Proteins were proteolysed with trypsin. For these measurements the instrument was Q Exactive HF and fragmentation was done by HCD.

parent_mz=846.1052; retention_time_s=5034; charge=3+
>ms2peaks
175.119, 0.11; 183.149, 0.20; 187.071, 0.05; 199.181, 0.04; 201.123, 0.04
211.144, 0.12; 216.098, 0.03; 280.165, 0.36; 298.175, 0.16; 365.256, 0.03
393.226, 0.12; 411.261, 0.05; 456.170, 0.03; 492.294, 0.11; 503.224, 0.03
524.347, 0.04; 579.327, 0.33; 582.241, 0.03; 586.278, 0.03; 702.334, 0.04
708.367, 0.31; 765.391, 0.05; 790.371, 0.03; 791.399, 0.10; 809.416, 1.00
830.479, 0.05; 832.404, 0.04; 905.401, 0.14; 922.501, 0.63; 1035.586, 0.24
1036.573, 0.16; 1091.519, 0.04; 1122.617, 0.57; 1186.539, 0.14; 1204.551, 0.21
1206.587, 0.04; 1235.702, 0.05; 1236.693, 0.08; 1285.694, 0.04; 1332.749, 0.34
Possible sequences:
#1 WTSQSSLDLGEPLSLITESVFAR (0.99)
Formula: C113H178N28O38
Mass error: +3.2 ppm
Matched intensity: 89%
Bond coverage: 14 of 22
Measured neutral mass: 2535.294 Da
Order not fixed by the main ion series: W1-Q4, S5-L7, L9-E11, F21-A22
Fragment matches: y1 +R 175.12; y3 +FA 393.23; y4 +V 492.29; y5 +S 579.33; y6 +E 708.37; y7 +T 809.42; y8 +I 922.50; y9 +L 1035.59; y10 +S 1122.62; y11 +L 1235.70; y12 +P 1332.75; b4 503.22; b7 +SSL 790.37; b8 +D 905.40; b11 +LGE 1204.55; y7-H2O 791.40; b11-H2O 1186.54; int. PL-CO 183.15; int. GE 187.07; int. SL 201.12; int. PL 211.14; int. SQ 216.10; int. PLS-H2O 280.17; int. PLS 298.18; int. PLSL 411.26; int. PLSLI 524.35